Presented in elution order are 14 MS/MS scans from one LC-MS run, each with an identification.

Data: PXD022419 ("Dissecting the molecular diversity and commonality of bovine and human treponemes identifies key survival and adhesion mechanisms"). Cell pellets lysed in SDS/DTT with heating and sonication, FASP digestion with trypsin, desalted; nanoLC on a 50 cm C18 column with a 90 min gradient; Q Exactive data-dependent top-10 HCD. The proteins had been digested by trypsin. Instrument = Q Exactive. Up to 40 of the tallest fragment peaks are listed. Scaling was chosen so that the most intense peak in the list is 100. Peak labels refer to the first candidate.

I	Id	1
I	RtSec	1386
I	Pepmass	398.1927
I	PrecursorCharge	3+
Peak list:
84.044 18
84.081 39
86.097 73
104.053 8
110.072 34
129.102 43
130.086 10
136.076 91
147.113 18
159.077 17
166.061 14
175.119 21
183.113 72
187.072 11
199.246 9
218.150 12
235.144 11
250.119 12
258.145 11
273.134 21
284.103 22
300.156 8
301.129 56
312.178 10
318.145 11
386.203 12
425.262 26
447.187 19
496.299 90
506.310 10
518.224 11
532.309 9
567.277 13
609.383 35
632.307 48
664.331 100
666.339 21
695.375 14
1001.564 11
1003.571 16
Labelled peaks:
imm(E-H2O) 84.044
imm(K-NH3) 84.081
imm(H) 110.072
y(1)-H2O 129.102
y(1)-NH3 130.086
imm(Y) 136.076
y(1) 147.113
y(2) 218.150
internal PGY 318.145
internal PGYE 447.187
internal PGYEA 518.224
y(5) 567.277
y(6) 664.331
Candidates:
- EVYHPGYEAK (fairly high)
Elemental formula: C55H77N13O17 | Precursor mass error: +0.2 ppm | Order not shown by the fragments: E1-H4, G6-E8

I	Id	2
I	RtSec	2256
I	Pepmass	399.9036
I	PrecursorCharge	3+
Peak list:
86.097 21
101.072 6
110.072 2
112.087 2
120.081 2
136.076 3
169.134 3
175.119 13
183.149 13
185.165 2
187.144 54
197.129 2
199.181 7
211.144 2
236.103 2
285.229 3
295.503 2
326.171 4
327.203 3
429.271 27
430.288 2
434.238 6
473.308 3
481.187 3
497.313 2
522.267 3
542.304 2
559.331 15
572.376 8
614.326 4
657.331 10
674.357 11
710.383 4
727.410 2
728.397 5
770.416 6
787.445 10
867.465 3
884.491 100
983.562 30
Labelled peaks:
imm(L/I) 86.097
imm(R-NH3) 112.087
y(1) 175.119
internal PI-CO 183.149
a(2) 187.144
b(2)-H2O 197.129
internal PI 211.144
y(7)^3 295.503
internal PID 326.171
y(3) 430.288
y(7)-NH3^2 434.238
y(4)-NH3 542.304
y(4) 559.331
y(5)-NH3 657.331
y(5) 674.357
internal PIDEVR 710.383
y(6)-NH3 770.416
y(6) 787.445
y(7) 884.491
y(8) 983.562
Candidates:
- TLVPIDEVRR (high)
Elemental formula: C52H92N16O16 | Precursor mass error: +1.0 ppm | Source protein: Leucine--tRNA ligase (leuS, A0AAE6M7K1) | Order not shown by the fragments: T1-L2, V8-R9

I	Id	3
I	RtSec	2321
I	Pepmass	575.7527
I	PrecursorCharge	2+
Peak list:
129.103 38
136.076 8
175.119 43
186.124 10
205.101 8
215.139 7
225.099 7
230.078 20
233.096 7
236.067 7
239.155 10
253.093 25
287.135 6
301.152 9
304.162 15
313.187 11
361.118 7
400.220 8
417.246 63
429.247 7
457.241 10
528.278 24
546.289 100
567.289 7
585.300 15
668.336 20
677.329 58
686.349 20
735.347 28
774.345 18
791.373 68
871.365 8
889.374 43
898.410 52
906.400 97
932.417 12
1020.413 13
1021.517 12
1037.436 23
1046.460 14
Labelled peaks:
imm(Y) 136.076
y(1) 175.119
a(2) 225.099
b(2) 253.093
y(5) 735.347
y(6) 898.410
Candidates:
- DHYSFYYR (fairly high)
Elemental formula: C55H67N13O15 | Precursor mass error: +2.5 ppm | Source protein: Lytic transglycosylase domain-containing protein (FUT82_10920, A0A0B7GQE9) | Order not shown by the fragments: D1-H2, S4-Y7
Apparently also in the isolation window: GKDGVGATMDNMELER/3 at m/z 574.93, with b(2) 186.124, b(3) 301.152, y(2) 304.162, y(3) 417.246, b(5) 457.241, y(4) 546.289, b(7) 585.300, y(5) 677.329, b(8) 686.349, y(6) 791.373, y(7) 906.400, b(10) 932.417, y(8) 1037.436, b(11) 1046.460

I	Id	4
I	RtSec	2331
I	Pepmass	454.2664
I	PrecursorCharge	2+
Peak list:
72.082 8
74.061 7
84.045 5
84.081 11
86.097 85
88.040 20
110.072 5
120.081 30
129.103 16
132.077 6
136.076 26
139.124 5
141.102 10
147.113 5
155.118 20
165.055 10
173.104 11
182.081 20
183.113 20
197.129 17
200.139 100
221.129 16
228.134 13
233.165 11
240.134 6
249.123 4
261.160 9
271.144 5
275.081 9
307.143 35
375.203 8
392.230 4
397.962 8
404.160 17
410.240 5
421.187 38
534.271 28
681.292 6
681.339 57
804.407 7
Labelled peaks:
imm(V) 72.082
a(1) 74.061
imm(K-NH3) 84.081
imm(L/I) 86.097
imm(F) 120.081
y(1)-H2O 129.103
y(1) 147.113
a(2) 221.129
b(2) 249.123
Candidates:
- TFVLVNSK (fairly high)
Elemental formula: C42H70N10O12 | Precursor mass error: +0.9 ppm | Order not shown by the fragments: T1-F2, V3-S7
Apparently also in the isolation window: NIFLNC[Carbamidomethyl]K/2 at m/z 454.74, with b(2) 228.134, y(2) 307.143, b(3) 375.203, y(3) 421.187, y(4) 534.271, y(5) 681.339

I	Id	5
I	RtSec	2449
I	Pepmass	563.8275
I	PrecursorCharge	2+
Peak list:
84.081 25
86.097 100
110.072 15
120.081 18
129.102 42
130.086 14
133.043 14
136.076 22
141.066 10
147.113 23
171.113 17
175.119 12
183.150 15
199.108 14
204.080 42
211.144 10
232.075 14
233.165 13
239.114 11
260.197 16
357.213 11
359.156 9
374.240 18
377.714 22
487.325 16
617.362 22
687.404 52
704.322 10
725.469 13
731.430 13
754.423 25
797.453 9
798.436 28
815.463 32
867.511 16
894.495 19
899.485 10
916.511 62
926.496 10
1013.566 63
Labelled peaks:
imm(K-NH3) 84.081
imm(L/I) 86.097
y(1)-H2O 129.102
y(1)-NH3 130.086
y(1) 147.113
internal PT-CO 171.113
a(2) 183.150
internal PT 199.108
b(2) 211.144
y(2) 260.197
y(3)-NH3 357.213
y(3) 374.240
y(4) 487.325
y(6) 687.404
y(7)-H2O 797.453
y(7)-NH3 798.436
y(7) 815.463
y(8)-NH3 899.485
y(8) 916.511
y(9) 1013.566
Candidates:
- LPTQAEINLK (high)
Elemental formula: C50H87N13O16 | Precursor mass error: +1.0 ppm | Order not shown by the fragments: A5-E6

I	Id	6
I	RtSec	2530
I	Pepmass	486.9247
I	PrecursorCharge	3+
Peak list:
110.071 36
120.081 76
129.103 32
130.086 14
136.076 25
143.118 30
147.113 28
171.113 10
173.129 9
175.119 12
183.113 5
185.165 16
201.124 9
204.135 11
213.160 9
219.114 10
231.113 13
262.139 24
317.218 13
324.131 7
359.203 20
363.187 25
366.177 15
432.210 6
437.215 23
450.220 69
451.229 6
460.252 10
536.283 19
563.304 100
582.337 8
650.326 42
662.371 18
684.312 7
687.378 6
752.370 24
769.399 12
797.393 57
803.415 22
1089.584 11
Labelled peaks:
imm(H) 110.071
imm(F) 120.081
y(1)-H2O 129.103
y(1)-NH3 130.086
internal AV-CO 143.118
y(1) 147.113
internal AV 171.113
internal VI-CO 185.165
a(2) 201.124
internal VI 213.160
b(4)^2 219.114
y(2) 262.139
internal DHA 324.131
y(3) 363.187
b(3) 366.177
y(4)-H2O 432.210
b(4) 437.215
y(4) 450.220
internal VNFV 460.252
b(5) 536.283
y(5) 563.304
b(6) 650.326
y(6) 662.371
a(7) 769.399
b(7) 797.393
Candidates:
- IDHAVNFVISTDK (high)
Elemental formula: C65H103N17O21 | Precursor mass error: +0.6 ppm | Source protein: Adenylate kinase (adk, A0A0B7GTS1) | Order not shown by the fragments: I1-H3

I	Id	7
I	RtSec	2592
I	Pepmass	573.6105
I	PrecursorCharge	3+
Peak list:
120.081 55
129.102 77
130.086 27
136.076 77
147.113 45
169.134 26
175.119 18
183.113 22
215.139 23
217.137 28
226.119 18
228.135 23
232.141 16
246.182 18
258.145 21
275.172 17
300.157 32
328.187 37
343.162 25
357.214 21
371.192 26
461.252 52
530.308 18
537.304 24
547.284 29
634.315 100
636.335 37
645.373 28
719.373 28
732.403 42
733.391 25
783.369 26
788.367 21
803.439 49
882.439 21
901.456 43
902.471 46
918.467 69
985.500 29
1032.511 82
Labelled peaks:
imm(F) 120.081
y(1)-H2O 129.102
y(1)-NH3 130.086
imm(Y) 136.076
y(1) 147.113
b(2)-H2O 226.119
y(2) 246.182
b(6)-NH3^2 343.162
b(3) 357.214
b(5)-H2O 537.304
y(5) 636.335
y(6)-CH4SO 719.373
y(6) 783.369
y(7)-CH4SO 882.439
Candidates:
- DKLPTM[Oxidation]AYM[Oxidation]FENVK (fairly high)
Elemental formula: C76H119N17O24S2 | Precursor mass error: +2.4 ppm | Source protein: Lipoprotein (FUT82_15535, A0AAE6IW82) | Order not shown by the fragments: D1-L3, P4-Y8, F10-N12
Apparently also in the isolation window: INDASALWQK/2 at m/z 573.30, with b(2) 228.135, y(2) 275.172, y(3) 461.252, y(5) 645.373, y(6) 732.403, y(7) 803.439, y(8) 918.467, y(9) 1032.511

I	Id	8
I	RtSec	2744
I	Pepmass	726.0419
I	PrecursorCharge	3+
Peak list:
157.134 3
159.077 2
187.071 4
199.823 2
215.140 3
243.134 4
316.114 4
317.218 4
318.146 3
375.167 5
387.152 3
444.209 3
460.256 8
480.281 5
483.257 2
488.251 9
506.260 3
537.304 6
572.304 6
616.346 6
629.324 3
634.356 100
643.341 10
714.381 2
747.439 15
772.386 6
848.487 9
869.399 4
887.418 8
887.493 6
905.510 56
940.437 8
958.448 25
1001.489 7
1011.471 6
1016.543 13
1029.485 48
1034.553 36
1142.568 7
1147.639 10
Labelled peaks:
internal GT 159.077
internal DA 187.071
internal TL 215.140
internal LE 243.134
internal AED 316.114
y(3) 317.218
internal PGY 318.146
internal PGYG 375.167
internal AAED 387.152
b(8)^2 444.209
y(4) 480.281
b(4)-H2O 483.257
internal PGYGL 488.251
y(5) 537.304
b(5) 572.304
y(6) 634.356
b(6) 643.341
y(7) 747.439
b(7) 772.386
y(8) 848.487
b(8)-H2O 869.399
b(8) 887.418
y(9)-H2O 887.493
y(9) 905.510
b(9)-H2O 940.437
b(9) 958.448
a(10) 1001.489
b(10)-H2O 1011.471
y(10)-H2O 1016.543
b(10) 1029.485
y(10) 1034.553
b(11) 1142.568
y(11) 1147.639
Candidates:
- KDKEAAEDAALEGTLPGYGLK (high)
Elemental formula: C95H154N24O34 | Precursor mass error: -0.9 ppm | Order not shown by the fragments: K1-A5, G19-K21

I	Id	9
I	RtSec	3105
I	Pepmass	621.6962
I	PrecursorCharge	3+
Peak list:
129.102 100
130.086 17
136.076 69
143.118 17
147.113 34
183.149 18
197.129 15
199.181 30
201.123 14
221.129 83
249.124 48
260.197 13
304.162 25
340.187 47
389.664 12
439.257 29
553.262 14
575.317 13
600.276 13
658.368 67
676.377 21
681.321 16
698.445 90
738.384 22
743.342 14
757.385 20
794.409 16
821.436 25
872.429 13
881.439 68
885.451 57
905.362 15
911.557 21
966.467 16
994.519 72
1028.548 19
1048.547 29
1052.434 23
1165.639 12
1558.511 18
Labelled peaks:
y(1)-H2O 129.102
y(1)-NH3 130.086
imm(Y) 136.076
y(1) 147.113
y(2) 260.197
internal PIE 340.187
internal VPIE 439.257
b(6)-H2O 658.368
b(6) 676.377
y(6) 698.445
b(7)-H2O 821.436
y(8) 911.557
b(10) 1165.639
Candidates:
- EAKPIHYINVPIEVLK (fairly high)
Elemental formula: C88H143N21O23 | Precursor mass error: +0.1 ppm | Order not shown by the fragments: E1-H6, Y7-I8, N9-V10, P11-V14
Apparently also in the isolation window: TFLSLQNYEK/2 at m/z 621.82, with b(2) 249.124, y(4) 553.262, y(5) 681.321, y(6) 794.409, y(7) 881.439, y(8) 994.519

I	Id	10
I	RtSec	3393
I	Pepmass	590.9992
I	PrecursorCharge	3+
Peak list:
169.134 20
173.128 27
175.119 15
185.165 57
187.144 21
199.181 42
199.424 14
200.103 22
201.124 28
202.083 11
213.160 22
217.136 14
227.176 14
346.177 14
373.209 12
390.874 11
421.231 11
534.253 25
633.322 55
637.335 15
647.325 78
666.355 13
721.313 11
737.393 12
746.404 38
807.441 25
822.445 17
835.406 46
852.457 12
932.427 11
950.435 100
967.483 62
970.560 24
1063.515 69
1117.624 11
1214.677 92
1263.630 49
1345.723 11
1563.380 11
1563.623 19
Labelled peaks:
a(2) 199.181
b(2) 227.176
y(3) 373.209
b(6)-NH3 637.335
y(13)^2 737.393
y(9) 970.560
y(10) 1117.624
y(11) 1214.677
y(12) 1345.723
Candidates:
- LIAQMPFGGIIKEPEK (fairly high)
Elemental formula: C82H135N19O22S | Precursor mass error: +0.4 ppm | Source protein: Nitroreductase family protein (FUT82_08400, A0A0B7H142) | Order not shown by the fragments: G8-E13, P14-K16
Apparently also in the isolation window: VISNYENLYSLIDSTPEHHK/4 at m/z 590.55, with b(2) 213.160, y(3) 421.231, y(5) 647.325, y(7) 835.406, y(8) 950.435, y(9) 1063.515, y(11) 1263.630

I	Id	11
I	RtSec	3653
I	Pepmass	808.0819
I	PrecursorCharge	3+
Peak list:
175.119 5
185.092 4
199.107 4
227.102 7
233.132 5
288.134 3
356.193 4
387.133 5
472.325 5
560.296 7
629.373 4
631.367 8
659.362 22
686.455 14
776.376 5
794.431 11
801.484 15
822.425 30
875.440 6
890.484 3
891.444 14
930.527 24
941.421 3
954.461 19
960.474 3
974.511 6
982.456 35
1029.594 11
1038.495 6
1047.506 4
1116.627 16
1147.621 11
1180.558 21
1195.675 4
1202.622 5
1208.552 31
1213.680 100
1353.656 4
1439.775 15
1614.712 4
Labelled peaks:
y(1) 175.119
internal PS 185.092
internal PE-CO 199.107
internal PE 227.102
internal QQV 356.193
internal C[Carbamidomethyl]PE 387.133
y(4) 472.325
b(4) 560.296
a(5) 631.367
b(5) 659.362
y(6) 686.455
a(6) 794.431
y(7) 801.484
b(6) 822.425
y(8) 930.527
a(7) 954.461
b(7) 982.456
y(9) 1029.594
y(10) 1116.627
a(9) 1180.558
y(11)-H2O 1195.675
b(9) 1208.552
y(11) 1213.680
y(13) 1439.775
Candidates:
- RFQQVYC[Carbamidomethyl]PEPSVEDTIAILR isolated at M+1 (fairly high)
Elemental formula: C107H169N29O33S | Order not shown by the fragments: R1-Q4, P8-E9, T15-I16, A17-L19
Apparently also in the isolation window: NAEVDIVVIAAC[Carbamidomethyl]GER/2 at m/z 808.41, with y(7) 776.376, y(8) 875.440, y(9) 974.511, y(11) 1202.622

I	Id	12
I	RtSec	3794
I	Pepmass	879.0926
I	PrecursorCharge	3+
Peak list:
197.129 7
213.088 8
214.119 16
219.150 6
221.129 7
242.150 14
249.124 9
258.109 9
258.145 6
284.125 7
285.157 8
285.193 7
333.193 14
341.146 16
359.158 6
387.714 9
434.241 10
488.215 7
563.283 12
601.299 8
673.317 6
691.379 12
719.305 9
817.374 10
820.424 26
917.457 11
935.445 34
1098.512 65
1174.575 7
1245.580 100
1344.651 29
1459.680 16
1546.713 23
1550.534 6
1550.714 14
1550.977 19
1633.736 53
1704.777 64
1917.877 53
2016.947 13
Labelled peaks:
internal VGG 214.119
internal TF-CO 221.129
b(3) 242.150
internal TF 249.124
internal GAE 258.109
internal EK 258.145
internal GGVA 285.157
y(2) 333.193
internal GAET 359.158
y(3) 434.241
y(4) 563.283
b(6)-H2O 601.299
y(5) 691.379
y(13)^2 817.374
y(6) 820.424
y(7) 935.445
y(8) 1098.512
y(9) 1245.580
y(10) 1344.651
y(11) 1459.680
y(12) 1546.713
y(13) 1633.736
y(14) 1704.777
y(17) 1917.877
y(18) 2016.947
Candidates:
- IGAETFVGGVASSDVFYDEKETWK (high)
Elemental formula: C120H175N27O40 | Precursor mass error: +2.7 ppm | Source protein: Uridine phosphorylase (deoD, A0A0B7GV64) | Order not shown by the fragments: I1-A3, E4-F6, G8-V10, W23-K24

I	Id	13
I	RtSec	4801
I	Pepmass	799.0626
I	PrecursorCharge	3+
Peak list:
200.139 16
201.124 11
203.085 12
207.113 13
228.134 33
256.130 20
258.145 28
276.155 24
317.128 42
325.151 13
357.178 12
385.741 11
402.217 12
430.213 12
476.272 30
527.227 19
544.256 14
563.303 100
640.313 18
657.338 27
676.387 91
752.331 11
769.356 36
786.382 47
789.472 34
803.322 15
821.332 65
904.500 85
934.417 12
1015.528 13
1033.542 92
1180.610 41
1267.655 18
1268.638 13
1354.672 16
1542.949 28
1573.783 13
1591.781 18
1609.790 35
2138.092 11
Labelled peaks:
internal NI-CO 200.139
internal IS 201.124
b(2) 203.085
internal NI 228.134
internal PGT 256.130
y(2)-H2O 258.145
y(2) 276.155
b(3) 317.128
internal NLE 357.178
a(4) 402.217
b(4) 430.213
y(4) 476.272
b(5)-NH3 527.227
b(5) 544.256
y(5) 563.303
b(6)-NH3 640.313
b(6) 657.338
y(6) 676.387
b(7)-NH3 769.356
b(7) 786.382
y(7) 789.472
y(8) 904.500
y(9)-H2O 1015.528
y(9) 1033.542
y(10) 1180.610
y(12) 1354.672
y(15)-H2O 1591.781
y(15) 1609.790
Candidates:
- MANINLEPGTSSFEDIISSIEK (high)
Elemental formula: C103H167N25O38S | Precursor mass error: +1.5 ppm | Source protein: TldD/PmbA family protein (FUT82_12645, A0A0B7GX77) | Order not shown by the fragments: M1-A2, P8-T10, S19-I20, E21-K22

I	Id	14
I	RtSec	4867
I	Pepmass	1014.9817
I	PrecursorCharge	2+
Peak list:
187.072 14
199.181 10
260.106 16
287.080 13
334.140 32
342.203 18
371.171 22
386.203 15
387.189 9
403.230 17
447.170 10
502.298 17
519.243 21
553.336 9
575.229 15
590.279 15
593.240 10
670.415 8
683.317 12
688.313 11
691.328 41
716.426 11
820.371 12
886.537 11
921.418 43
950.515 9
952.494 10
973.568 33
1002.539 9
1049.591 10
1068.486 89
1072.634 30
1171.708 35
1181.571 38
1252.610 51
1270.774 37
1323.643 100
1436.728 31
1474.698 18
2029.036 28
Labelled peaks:
b(2) 187.072
internal MQ 260.106
b(3) 334.140
y(3)-H2O 386.203
y(3)-NH3 387.189
b(4)-H2O 447.170
y(4) 519.243
b(5)-H2O 575.229
y(5) 590.279
b(5) 593.240
b(6)-H2O 688.313
y(6) 691.328
y(7) 820.371
y(8) 921.418
y(9) 1068.486
y(10) 1181.571
y(11) 1252.610
y(12) 1323.643
y(13) 1436.728
Candidates:
- EGFMQIAAIFTETADQEK (high)
Elemental formula: C89H137N21O31S | Precursor mass error: -1.1 ppm | Source protein: Rubrerythrin (rbr, A0A0B7GXI4) | Order not shown by the fragments: E1-G2, M4-Q5, D15-K18
Apparently also in the isolation window: LIDITPDFYGLVFC[Carbamidomethyl]QTK/2 at m/z 1015.52, with b(3) 342.203, y(5) 683.317, y(8) 952.494, y(12) 1474.698